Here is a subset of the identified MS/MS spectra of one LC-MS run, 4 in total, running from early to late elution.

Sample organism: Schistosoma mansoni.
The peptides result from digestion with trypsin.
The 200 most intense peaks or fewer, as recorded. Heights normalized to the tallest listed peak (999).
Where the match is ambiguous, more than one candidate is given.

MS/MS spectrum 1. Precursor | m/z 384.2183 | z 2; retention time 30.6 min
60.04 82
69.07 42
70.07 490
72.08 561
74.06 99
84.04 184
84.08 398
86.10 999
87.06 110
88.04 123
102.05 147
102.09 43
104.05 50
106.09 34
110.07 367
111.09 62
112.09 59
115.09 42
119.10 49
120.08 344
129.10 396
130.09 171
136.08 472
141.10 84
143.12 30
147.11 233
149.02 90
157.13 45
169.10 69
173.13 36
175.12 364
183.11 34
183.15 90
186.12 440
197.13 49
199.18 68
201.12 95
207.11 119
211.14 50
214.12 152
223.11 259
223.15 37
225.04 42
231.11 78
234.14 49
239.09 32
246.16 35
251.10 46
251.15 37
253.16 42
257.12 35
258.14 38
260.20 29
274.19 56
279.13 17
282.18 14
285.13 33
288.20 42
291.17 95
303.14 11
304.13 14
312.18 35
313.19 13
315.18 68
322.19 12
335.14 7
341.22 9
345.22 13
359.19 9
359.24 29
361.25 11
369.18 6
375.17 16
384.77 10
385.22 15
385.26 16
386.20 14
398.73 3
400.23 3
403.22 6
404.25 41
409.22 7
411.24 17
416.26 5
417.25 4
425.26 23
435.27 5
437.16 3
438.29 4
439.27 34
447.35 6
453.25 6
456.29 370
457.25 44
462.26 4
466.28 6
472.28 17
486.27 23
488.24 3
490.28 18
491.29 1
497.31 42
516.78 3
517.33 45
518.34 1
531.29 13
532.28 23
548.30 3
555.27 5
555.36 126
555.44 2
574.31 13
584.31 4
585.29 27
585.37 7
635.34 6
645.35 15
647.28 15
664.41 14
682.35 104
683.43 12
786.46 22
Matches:
1. SYLIGSK (prob. 95%)
PTMs: none
Mass error: -0.6 ppm
Explained peaks:
* 147.11 = y1
* 234.14 = y2
* 291.17 = y3
* 404.25 = y4
* 517.33 = y5
* 251.10 = b2
* 129.10 = y1-H2O
* 130.09 = y1-NH3
* 60.04 = a1
* 223.11 = a2
* 258.14 = int. IGS
* 84.08 = immonium K-NH3
* 86.10 = immonium L/I
* 136.08 = immonium Y
Looks chimeric with: NVVPIAR, 2+, precursor 384.74. Ions: y1 175.12, b2 214.12, y2 246.16, b3 313.19, y3 359.24, y4 456.29, y5 555.36

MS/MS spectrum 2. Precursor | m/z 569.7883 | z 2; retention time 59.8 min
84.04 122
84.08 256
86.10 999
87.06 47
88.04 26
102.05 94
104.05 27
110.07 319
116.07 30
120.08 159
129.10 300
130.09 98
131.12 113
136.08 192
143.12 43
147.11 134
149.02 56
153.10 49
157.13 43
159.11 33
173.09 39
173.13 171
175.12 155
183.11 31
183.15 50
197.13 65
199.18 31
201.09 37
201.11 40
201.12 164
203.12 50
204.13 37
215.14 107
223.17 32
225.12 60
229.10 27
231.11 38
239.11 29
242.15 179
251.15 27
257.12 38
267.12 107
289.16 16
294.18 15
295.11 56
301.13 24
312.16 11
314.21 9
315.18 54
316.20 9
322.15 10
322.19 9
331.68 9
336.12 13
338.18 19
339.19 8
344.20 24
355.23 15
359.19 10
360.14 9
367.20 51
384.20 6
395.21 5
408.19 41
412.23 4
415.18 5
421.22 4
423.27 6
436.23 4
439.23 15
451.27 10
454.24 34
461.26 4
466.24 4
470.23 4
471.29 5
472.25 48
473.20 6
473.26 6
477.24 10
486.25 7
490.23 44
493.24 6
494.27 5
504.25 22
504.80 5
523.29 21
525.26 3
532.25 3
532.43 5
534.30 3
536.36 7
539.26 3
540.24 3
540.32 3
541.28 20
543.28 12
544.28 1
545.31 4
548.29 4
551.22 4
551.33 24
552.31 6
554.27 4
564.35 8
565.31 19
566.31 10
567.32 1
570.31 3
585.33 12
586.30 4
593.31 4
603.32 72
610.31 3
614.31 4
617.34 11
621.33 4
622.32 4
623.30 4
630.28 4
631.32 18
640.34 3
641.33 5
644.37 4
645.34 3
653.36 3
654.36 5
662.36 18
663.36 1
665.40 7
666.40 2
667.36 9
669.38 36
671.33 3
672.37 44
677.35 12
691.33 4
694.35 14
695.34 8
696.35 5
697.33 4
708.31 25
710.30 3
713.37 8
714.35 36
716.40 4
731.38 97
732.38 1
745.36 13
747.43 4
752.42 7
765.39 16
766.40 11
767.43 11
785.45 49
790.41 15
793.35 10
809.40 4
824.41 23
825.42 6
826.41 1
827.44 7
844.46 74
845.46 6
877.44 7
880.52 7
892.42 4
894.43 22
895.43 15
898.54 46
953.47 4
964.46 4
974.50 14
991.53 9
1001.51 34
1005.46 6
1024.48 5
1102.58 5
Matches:
1. M(ox)FLQLNNSR (prob. 99%)
PTMs: oxidation on M1
Mass error: +1.7 ppm
Source protein: OCIA domain-containing protein (G4VJT4)
Protein positions: 83-91
Taxon: Schistosoma mansoni
Explained peaks:
* 175.12 = y1
* 490.23 = y4
* 603.32 = y5
* 731.38 = y6
* 844.46 = y7
* 991.53 = y8
* 295.11 = b2
* 408.19 = b3
* 964.46 = b8
* 473.20 = y4-NH3
* 713.37 = y6-H2O
* 714.35 = y6-NH3
* 827.44 = y7-NH3
* 974.50 = y8-NH3
* 231.11 = b2-CH4SO
* 344.20 = b3-CH4SO
* 472.25 = b4-CH4SO
* 631.32 = b5-H2O
* 267.12 = a2
* 355.23 = int. LQL
* 84.04 = immonium Q-NH3
* 86.10 = immonium L/I
* 87.06 = immonium N
* 104.05 = immonium M
* 120.08 = immonium F
* 732.38 = y6 M+1
* 845.46 = y7 M+1

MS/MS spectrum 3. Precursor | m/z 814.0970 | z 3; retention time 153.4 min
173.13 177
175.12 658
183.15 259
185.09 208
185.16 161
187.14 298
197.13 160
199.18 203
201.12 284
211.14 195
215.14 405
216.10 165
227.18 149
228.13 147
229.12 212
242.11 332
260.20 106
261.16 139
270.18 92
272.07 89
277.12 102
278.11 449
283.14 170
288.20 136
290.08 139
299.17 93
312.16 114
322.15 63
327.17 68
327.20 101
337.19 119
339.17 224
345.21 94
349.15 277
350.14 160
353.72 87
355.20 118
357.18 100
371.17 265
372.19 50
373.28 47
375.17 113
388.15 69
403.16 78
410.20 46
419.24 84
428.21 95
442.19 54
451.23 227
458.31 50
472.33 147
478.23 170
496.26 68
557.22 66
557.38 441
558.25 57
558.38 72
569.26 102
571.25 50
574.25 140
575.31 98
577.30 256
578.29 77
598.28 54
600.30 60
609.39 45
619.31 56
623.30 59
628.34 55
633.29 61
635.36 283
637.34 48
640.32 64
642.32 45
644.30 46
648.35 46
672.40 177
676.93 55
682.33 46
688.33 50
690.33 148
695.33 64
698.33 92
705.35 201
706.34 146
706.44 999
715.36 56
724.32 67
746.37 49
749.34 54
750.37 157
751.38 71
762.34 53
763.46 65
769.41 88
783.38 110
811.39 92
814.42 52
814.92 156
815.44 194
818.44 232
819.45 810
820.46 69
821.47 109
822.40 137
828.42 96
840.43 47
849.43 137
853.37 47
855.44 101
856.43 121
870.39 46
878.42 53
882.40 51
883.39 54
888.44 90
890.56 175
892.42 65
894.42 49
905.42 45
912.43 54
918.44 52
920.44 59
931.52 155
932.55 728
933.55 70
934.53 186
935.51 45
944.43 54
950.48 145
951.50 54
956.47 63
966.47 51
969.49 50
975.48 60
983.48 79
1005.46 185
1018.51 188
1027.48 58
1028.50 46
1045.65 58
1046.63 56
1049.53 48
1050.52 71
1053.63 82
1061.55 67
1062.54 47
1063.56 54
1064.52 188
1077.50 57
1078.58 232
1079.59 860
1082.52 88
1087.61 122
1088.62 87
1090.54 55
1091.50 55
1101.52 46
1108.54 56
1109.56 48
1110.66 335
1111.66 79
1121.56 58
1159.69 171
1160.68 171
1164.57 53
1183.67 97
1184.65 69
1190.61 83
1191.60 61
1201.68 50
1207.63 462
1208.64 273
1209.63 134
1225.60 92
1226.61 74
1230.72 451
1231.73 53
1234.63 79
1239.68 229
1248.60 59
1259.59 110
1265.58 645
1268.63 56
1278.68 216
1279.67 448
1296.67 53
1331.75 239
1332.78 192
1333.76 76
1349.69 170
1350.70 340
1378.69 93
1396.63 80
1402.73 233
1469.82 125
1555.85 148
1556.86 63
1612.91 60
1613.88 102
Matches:
1. TNKDDPTISHTANLLFDVAVLR (prob. 99%)
PTMs: none
Mass error: -2.7 ppm
Explained peaks:
* 175.12 = y1
* 288.20 = y2
* 458.31 = y4
* 557.38 = y5
* 672.40 = y6
* 932.55 = y8
* 1045.65 = y9
* 1159.69 = y10
* 1230.72 = y11
* 1331.75 = y12
* 1555.85 = y14
* 216.10 = b2
* 574.25 = b5
* 698.33 = b13++
* 327.17 = b3-NH3
* 442.19 = b4-NH3
* 557.22 = b5-NH3
* 478.23 = b9-NH3++
* 1091.50 = b10-H2O
* 746.37 = b14-NH3++
* 983.48 = b18-NH3++
* 1018.51 = b19-H2O++
* 558.38 = y5 M+1
* 933.55 = y8 M+1
* 1231.73 = y11 M+1

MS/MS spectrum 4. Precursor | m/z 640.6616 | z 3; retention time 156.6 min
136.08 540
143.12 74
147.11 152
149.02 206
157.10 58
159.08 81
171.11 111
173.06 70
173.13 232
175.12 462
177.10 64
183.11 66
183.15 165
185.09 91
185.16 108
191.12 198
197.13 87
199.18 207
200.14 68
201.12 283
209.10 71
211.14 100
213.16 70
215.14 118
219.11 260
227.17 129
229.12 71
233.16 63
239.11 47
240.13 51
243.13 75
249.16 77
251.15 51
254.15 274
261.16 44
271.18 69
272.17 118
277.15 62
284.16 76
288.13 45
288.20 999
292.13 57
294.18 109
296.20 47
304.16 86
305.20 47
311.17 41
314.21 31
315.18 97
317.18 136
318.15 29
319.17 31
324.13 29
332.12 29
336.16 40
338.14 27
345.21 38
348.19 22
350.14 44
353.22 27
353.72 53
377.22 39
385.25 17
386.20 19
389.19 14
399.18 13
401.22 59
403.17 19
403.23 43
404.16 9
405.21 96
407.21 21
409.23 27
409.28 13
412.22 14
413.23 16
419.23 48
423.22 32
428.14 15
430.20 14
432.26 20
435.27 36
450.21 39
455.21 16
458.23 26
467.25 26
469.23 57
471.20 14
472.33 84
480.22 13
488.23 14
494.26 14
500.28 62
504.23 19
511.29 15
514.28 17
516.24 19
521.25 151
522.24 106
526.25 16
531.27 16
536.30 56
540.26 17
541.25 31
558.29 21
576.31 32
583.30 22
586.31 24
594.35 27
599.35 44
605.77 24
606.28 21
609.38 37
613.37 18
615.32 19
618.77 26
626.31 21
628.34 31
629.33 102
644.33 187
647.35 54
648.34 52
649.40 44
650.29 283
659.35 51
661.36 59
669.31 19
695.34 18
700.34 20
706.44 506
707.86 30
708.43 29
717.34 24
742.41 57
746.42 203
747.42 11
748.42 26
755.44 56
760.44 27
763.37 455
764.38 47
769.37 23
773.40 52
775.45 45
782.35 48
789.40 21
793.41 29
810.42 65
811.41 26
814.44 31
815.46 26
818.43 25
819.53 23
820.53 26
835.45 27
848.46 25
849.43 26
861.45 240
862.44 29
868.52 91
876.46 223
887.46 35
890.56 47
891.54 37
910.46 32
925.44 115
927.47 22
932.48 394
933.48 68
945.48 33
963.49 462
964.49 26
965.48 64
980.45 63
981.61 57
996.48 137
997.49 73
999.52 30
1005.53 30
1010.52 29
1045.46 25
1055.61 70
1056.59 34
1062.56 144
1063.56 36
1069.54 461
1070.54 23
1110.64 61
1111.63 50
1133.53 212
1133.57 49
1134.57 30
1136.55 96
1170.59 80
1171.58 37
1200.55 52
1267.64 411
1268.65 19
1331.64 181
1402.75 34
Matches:
1. ASILGFPTHADFM(ox)LDLR (prob. 99%)
PTMs: oxidation on M13
Mass error: +1.0 ppm
Source protein: Thimet oligopeptidase (M03 family) (G4LW91)
Protein positions: 248-264
Taxon: Schistosoma mansoni
Explained peaks:
* 175.12 = y1
* 288.20 = y2
* 403.23 = y3
* 810.42 = y6
* 925.44 = y7
* 996.48 = y8
* 1133.53 = y9
* 1331.64 = y11
* 159.08 = b2
* 272.17 = b3
* 385.25 = b4
* 271.18 = y2-NH3
* 386.20 = y3-NH3
* 599.35 = y5-CH4SO
* 746.42 = y6-CH4SO
* 861.45 = y7-CH4SO
* 932.48 = y8-CH4SO
* 1069.54 = y9-CH4SO
* 1170.59 = y10-CH4SO
* 1267.64 = y11-CH4SO
* 254.15 = b3-H2O
* 747.42 = y6-CH4SO M+1
* 933.48 = y8-CH4SO M+1
* 1070.54 = y9-CH4SO M+1
* 1268.65 = y11-CH4SO M+1